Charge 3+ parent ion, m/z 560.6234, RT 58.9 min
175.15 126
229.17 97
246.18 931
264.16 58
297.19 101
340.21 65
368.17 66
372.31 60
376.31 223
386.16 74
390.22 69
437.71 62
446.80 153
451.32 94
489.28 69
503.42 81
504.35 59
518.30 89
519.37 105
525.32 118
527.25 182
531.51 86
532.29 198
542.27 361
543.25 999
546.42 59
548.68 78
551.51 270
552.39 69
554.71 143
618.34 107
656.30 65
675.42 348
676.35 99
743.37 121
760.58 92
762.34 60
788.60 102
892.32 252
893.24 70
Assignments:
175.15	y1
264.16	y4++
390.22	y3
437.71	y7-H2O++
446.80	y7++
503.42	y8++
519.37	b2
527.25	y4
554.71	p-H2O+++
618.34	b3
656.30	y5
675.42	b4
676.35	b4 isotope
743.37	y6
788.60	b5
892.32	y7
893.24	y7 isotope
Best match: (+304.21)-TLVGIC(+45.99)SEHQSR
Reliability: firm
Runners-up: -
Modifications: a TMTpro tag on the N-terminus and methylthio (MMTS) blocking on C6
Molecular formula: C63[13C]7H119N19[15N]2O22S2
Mass error: +1.7 ppm
Backbone bonds with an ion: 9 of 11
Order not fixed by the main ion series: T1-L2, Q10-S11

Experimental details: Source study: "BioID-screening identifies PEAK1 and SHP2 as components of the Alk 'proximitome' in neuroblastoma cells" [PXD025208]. The sample originates from Homo sapiens. The sample: strain: neuroblastoma cell line expressing inducible ALK-BirA*; material: cells; extract: streptavidin pull-down of biotinylated proteins. Proteins were digested with trypsin. For these measurements the instrument was Orbitrap Fusion Lumos and fragmentation was done by CID. Expect fragment mass errors of up to 0.5 m/z.